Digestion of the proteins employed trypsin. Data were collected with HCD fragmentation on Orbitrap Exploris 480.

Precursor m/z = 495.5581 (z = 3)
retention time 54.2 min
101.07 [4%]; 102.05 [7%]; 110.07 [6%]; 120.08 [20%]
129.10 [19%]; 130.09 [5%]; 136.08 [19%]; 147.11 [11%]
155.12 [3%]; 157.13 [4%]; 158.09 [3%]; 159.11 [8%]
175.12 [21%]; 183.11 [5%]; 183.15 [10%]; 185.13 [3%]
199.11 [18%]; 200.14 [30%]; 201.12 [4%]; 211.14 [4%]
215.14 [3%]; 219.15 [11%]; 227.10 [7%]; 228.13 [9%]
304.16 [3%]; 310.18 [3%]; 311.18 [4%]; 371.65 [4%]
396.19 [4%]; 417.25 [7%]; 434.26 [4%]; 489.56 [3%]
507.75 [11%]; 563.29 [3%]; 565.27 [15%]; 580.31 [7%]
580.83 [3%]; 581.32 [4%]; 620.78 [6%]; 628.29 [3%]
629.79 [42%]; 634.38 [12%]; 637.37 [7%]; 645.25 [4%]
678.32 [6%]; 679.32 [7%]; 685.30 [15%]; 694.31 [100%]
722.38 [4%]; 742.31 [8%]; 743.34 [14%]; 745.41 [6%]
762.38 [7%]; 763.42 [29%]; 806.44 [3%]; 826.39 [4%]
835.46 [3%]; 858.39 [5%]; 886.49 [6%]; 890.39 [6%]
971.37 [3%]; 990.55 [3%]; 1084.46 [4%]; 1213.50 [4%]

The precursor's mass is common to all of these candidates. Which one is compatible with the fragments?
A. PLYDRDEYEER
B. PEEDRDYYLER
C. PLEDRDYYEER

PEEDRDYYLER, option B. b and y ion matches: 4 for A, 11 for B and 4 for C.

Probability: 99%
Annotated peaks: 102.05 -> imm. E, 136.08 -> imm. Y, 158.09 -> y1-NH3, 175.12 -> y1, 199.11 -> a2, 227.10 -> b2, 304.16 -> y2, 371.65 -> b6^2, 417.25 -> y3, 489.56 -> p-H2O^3, 507.75 -> y7^2, 565.27 -> y8^2, 580.31 -> y4, 620.78 -> y9-H2O^2, 629.79 -> y9^2, 685.30 -> y10-H2O^2, 694.31 -> y10^2, 858.39 -> y6